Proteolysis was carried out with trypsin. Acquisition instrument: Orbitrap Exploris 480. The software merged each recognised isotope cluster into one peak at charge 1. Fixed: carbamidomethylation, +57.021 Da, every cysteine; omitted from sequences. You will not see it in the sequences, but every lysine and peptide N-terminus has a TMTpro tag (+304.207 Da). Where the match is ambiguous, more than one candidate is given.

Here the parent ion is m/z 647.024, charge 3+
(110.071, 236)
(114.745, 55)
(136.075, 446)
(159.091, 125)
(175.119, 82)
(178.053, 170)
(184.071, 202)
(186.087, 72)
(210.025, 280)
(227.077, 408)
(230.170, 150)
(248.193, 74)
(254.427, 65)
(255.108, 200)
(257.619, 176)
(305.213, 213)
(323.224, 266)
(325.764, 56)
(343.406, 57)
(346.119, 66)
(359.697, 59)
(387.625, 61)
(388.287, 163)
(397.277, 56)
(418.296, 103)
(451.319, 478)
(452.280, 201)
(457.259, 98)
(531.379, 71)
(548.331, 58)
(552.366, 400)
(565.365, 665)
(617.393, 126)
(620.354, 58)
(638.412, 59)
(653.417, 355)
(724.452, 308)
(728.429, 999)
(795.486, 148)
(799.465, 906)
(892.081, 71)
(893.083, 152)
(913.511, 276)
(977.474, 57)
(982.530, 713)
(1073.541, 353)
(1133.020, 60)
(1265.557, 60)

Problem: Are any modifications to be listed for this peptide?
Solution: No.

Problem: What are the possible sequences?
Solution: FLYANCAAATTK - 0.99

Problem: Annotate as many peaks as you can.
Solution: y(1) = 451.319; y(2) = 552.366; y(3) = 653.417; y(4) = 724.452; y(5) = 795.486; b(1) = 452.280; b(2) = 565.365; b(3) = 728.429; b(4) = 799.465; b(5) = 913.511; b(6) = 1073.541; AN internal = 186.087; ANC internal = 346.119; imm(Y) = 136.075; tag ion = 305.213